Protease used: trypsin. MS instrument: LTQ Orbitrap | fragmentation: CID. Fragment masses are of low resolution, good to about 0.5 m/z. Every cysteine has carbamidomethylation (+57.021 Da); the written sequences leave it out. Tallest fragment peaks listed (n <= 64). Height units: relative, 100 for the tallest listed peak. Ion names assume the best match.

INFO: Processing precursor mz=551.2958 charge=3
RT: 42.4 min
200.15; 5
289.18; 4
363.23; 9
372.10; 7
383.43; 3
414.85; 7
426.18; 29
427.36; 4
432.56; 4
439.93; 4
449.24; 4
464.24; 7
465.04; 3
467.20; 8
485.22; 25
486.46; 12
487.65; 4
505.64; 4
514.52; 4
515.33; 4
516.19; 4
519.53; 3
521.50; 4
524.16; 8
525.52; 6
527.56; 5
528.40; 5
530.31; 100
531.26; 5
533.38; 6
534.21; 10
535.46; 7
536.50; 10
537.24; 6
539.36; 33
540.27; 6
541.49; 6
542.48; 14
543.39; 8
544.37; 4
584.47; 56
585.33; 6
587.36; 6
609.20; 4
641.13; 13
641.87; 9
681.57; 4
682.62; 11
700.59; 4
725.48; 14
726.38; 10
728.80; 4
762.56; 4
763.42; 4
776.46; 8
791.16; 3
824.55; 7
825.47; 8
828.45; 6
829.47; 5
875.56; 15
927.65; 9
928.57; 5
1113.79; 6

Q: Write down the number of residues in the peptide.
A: Length: 15 residues.

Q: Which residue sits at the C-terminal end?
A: Arginine, i.e. R.

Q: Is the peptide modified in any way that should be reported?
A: Yes. Modification entry: oxidation on M8.

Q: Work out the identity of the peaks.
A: y3 = 289.18, y4 = 426.18, y5 = 539.36, y6 = 725.48, y6++ = 363.23, y7 = 824.55, y10++ = 584.47, y11++ = 641.13, y13++ = 762.56, y14++ = 791.16, b4 = 372.10, b5 = 485.22, b7 = 681.57, b8 = 828.45, b8++ = 414.85, b9 = 927.65, b10 = 1113.79, b12++ = 682.62, b5-H2O = 467.20, y4 isotope = 427.36, y5 isotope = 540.27, b9 isotope = 928.57

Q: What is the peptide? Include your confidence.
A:
  AGDKLPVM[+15.9949]VWIHGGR | near certain

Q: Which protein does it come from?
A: Carboxylic ester hydrolase (ACA1_183640, L8H9L6), residues 113 to 127 (shared; other genes: 2).

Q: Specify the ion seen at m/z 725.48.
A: m/z 725.48 corresponds to y6, i.e. the last 6 residues (WIHGGR), charge 1+.

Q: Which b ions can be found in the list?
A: b4, b5, b7, b8, b9, b10 and b12.